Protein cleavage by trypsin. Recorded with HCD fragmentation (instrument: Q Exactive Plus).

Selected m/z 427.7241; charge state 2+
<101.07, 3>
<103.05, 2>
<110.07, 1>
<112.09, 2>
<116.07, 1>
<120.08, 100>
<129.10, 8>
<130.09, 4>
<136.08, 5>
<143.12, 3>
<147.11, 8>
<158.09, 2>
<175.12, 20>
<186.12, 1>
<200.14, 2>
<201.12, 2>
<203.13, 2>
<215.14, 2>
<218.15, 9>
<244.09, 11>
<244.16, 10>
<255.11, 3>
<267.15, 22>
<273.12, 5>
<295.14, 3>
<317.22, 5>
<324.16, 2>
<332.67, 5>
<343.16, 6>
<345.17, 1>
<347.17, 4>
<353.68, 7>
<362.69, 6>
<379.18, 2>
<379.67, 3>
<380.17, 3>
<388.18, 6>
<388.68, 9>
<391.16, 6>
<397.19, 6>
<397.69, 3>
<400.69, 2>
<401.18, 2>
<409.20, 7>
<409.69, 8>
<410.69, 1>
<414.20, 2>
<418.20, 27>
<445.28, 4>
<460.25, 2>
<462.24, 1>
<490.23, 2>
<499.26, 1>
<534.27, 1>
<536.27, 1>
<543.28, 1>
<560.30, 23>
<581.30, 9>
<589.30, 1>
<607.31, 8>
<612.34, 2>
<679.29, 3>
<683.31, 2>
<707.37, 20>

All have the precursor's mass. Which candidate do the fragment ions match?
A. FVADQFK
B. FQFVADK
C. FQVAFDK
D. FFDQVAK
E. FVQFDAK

Answer D: FFDQVAK. Matches among the b and y ions: 2 for A, 2 for B, 2 for C, 7 for D and 3 for E.

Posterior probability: 99%
Fragment assignments: 147.11 = y(1)+, 218.15 = y(2)+, 317.22 = y(3)+, 445.28 = y(4)+, 560.30 = y(5)+, 707.37 = y(6)+, 295.14 = b(2)+, 129.10 = y(1)-H2O+, 130.09 = y(1)-NH3+, 200.14 = y(2)-H2O+, 201.12 = y(2)-NH3+, 543.28 = y(5)-NH3+, 267.15 = a(2)+, 244.09 = internal-DQ, 343.16 = internal-DQV, 391.16 = internal-FDQ, 414.20 = internal-DQVA, 490.23 = internal-FDQV, 101.07 = imm(Q), 120.08 = imm(F)